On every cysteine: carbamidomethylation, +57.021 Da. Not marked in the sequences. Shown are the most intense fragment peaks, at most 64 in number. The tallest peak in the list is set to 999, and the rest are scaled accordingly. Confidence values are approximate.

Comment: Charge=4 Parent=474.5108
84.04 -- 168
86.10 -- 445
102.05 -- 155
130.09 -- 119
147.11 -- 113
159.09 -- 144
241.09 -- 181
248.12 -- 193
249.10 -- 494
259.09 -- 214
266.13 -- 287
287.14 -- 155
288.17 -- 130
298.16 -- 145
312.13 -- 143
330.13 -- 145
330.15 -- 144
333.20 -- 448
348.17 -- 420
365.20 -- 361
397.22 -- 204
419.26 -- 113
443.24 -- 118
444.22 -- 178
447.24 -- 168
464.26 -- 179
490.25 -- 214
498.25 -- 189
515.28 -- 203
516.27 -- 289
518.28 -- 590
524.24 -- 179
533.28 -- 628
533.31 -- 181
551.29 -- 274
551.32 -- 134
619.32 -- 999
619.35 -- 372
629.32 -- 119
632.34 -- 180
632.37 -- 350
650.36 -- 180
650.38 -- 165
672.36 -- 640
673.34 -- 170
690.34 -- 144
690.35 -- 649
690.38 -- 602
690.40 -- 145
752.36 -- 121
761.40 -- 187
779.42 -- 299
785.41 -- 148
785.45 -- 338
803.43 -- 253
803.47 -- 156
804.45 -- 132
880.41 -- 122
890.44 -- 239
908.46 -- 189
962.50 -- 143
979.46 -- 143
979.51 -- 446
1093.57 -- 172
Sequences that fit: {"QHVVSVEEALLATGQWK": "99%"}
Modifications: none | Elemental formula: C85H135N23O26 | Monoisotopic mass: 1893.9949 Da | Intensity explained: 61% | Bonds covered: 14 of 16 | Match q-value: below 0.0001 | Source protein: Thrombospondin-1 (THBS1, P07996) | Location: 138-154 | Organism: Homo sapiens | Observed mass: 1894.014 Da | Stretches of unproven order: Q1-H2, G14-Q15
Peak annotations: 84.04 -> imm(E-H2O) | 86.10 -> imm(L/I) | 130.09 -> y1-NH3 | 147.11 -> y1 | 159.09 -> imm(W) | 249.10 -> b2-NH3 | 259.09 -> int. EE | 266.13 -> b2 | 330.13 -> int. EEA | 333.20 -> y2 | 348.17 -> b3-NH3 | 365.20 -> b3 | 443.24 -> y3-H2O | 444.22 -> y3-NH3 | 447.24 -> b4-NH3 | 464.26 -> b4 | 490.25 -> b9 2+ | 518.28 -> y4 | 533.28 -> b5-H2O | 551.29 -> b5 | 619.32 -> y5 | 650.36 -> b6 | 672.36 -> y6-H2O | 673.34 -> y6-NH3 | 690.35 -> y6 | 761.40 -> b7-H2O | 779.42 -> b7 | 785.45 -> y7-H2O | 803.43 -> y7 | 890.44 -> b8-H2O | 908.46 -> b8

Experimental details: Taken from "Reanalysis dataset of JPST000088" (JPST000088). Origin (species): Homo sapiens. Enzyme: trypsin. MS/MS acquired on TripleTOF 5600.